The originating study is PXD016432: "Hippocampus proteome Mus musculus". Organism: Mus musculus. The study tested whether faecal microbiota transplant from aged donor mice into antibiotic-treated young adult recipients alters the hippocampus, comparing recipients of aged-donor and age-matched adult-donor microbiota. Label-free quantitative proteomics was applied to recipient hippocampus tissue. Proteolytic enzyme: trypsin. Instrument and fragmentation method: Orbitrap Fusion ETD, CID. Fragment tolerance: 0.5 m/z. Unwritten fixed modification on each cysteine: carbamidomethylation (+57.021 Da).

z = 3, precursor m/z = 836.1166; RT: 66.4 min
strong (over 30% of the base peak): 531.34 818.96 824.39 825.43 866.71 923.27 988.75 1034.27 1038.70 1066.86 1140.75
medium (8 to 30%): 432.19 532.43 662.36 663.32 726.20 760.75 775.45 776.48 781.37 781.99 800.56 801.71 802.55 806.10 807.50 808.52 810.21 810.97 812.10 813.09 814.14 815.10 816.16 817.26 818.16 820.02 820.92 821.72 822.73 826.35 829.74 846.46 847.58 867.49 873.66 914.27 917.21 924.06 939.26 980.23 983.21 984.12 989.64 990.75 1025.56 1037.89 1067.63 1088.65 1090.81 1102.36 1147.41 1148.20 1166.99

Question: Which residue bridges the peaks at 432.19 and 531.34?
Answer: The two peaks differ by 99.15; this matches valine (V), residue mass 99.07.

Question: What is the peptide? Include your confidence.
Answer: VNLLSFTGSTQVGKEVALMVQER
Chance of being right: 0.99

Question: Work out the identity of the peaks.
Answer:
ion	m/z
y3	432.19
y4	531.34
y5	662.36
y7	846.46
y17++	917.21
y19++	1034.27
y20++	1090.81
y21++	1147.41
b15++	781.37
b18++	923.27
b19++	988.75
b21++	1102.36
y6 or b7	775.45
y16++ or b17++	866.71
y4 iso1	532.43
y5 iso1	663.32
y7 iso1	847.58

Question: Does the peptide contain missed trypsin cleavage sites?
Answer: 1 skipped, after K14.

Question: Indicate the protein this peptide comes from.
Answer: Alpha-aminoadipic semialdehyde dehydrogenase (Aldh7a1, Q9DBF1), residues 267 to 289.

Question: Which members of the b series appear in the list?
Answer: b15, b18, b19 and b21.